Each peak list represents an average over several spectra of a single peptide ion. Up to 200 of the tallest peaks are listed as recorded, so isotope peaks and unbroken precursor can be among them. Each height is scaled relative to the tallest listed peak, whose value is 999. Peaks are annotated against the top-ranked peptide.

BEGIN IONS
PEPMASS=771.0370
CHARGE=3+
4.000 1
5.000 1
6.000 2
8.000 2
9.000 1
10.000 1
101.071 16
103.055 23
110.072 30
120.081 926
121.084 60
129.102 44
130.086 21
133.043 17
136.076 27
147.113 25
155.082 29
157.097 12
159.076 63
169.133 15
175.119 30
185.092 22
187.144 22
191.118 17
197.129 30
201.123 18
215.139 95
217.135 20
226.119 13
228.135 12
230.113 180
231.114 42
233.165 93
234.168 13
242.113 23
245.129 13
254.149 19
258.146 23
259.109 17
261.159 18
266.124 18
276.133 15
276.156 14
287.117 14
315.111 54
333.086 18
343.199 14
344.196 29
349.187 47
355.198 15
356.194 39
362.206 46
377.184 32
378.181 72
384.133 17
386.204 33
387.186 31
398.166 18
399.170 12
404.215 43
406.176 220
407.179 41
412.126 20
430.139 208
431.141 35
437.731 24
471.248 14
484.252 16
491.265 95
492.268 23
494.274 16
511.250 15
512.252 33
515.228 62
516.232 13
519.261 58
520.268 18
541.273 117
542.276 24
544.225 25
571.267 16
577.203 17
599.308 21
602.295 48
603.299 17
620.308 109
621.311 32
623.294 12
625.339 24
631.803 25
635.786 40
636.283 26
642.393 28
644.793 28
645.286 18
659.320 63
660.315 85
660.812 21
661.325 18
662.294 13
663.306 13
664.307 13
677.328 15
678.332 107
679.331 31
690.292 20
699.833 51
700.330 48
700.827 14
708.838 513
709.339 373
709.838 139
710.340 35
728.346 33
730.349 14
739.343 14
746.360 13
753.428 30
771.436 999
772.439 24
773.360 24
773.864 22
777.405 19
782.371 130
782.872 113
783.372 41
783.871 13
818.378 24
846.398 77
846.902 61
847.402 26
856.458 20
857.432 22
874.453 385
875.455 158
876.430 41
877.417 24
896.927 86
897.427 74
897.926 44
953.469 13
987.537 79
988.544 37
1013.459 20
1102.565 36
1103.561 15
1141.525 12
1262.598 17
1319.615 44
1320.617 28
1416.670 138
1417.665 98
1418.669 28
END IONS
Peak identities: 147.113 = y1, 276.156 = y2, 404.215 = y3, 541.273 = y4, 678.332 = y5, 777.405 = y6, 874.453 = y7, 437.731 = y7++, 987.537 = y8, 494.274 = y8++, 1102.565 = y9, 1262.598 = y10, 631.803 = y10++, 1319.615 = y11, 660.315 = y11++, 1416.670 = y12, 708.838 = y12++, 782.371 = y13++, 846.398 = y15++, 896.927 = y16++, 953.469 = y17++, 259.109 = b2, 406.176 = b3, 519.261 = b4, 620.308 = b5, 677.328 = b6, 129.102 = y1-H2O, 130.086 = y1-NH3, 258.146 = y2-H2O, 386.204 = y3-H2O, 387.186 = y3-NH3, 857.432 = y7-NH3, 623.294 = y10-NH3++, 699.833 = y12-H2O++, 773.360 = y13-H2O++, 602.295 = b5-H2O, 659.320 = b6-H2O, 730.349 = b7-H2O, 877.417 = b8-H2O, 378.181 = a3, 491.265 = a4, 155.082 = int(PG), 159.076 = int(TG), 169.133 = int(PV-CO), 187.144 = int(IT-CO), 197.129 = int(PV), 215.139 = int(IT), 217.135 = int(FP-CO), 230.113 = int(TGA), 233.165 = int(FI-CO), 245.129 = int(FP), 261.159 = int(FI), 266.124 = int(HQ), 276.133 = int(GAF), 315.111 = int(PGC(+57.02)), 333.086 = int(GC(+57.02)D), 343.199 = int(ITGA), 344.196 = int(FIT-H2O), 362.206 = int(FIT), 377.184 = int(TGAF), 430.139 = int(PGC(+57.02)D), 471.248 = int(PVHH), 599.308 = int(PVHHQ), 728.346 = int(PVHHQE), 101.071 = imm. Q, 110.072 = imm. H, 120.081 = imm. F, 133.043 = imm. C(cam), 121.084 = imm. F iso1, 231.114 = int(TGA) iso1, 234.168 = int(FI-CO) iso1, 407.179 = b3 iso1, 431.141 = int(PGC(+57.02)D) iso1, 492.268 = a4 iso1, 520.268 = b4 iso1, 542.276 = y4 iso1, 603.299 = b5-H2O iso1, 621.311 = b5 iso1, 660.812 = y11++ iso1, 661.325 = y11++ iso2, 679.331 = y5 iso1, 700.330 = y12-H2O++ iso1, 700.827 = y12-H2O++ iso2, 709.339 = y12++ iso1, 709.838 = y12++ iso2, 710.340 = y12++ iso3, 773.864 = y13-H2O++ iso1, 782.872 = y13++ iso1, 783.372 = y13++ iso2, 783.871 = y13++ iso3, 846.902 = y15++ iso1, 847.402 = y15++ iso2, 875.455 = y7 iso1, 897.427 = y16++ iso1, 897.926 = y16++ iso2, 988.544 = y8 iso1, 1103.561 = y9 iso1, 1320.617 = y11 iso1, 1417.665 = y12 iso1, 1418.669 = y12 iso2
Match: Q(-17.03)FFITGAFPGC(+57.02)DIPVHHQEK
Probability: 99%
Theoretical neutral mass: 2310.0892 Da | Share of listed intensity explained: 77% | Bond coverage: 18 of 19 | Source protein: Glucose-1-phosphatase (agp, P19926) | Taxon: Escherichia coli | Order not shown by the fragments: Q1-F2

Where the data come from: The sample analysed here came from Escherichia coli. Fragmented using HCD.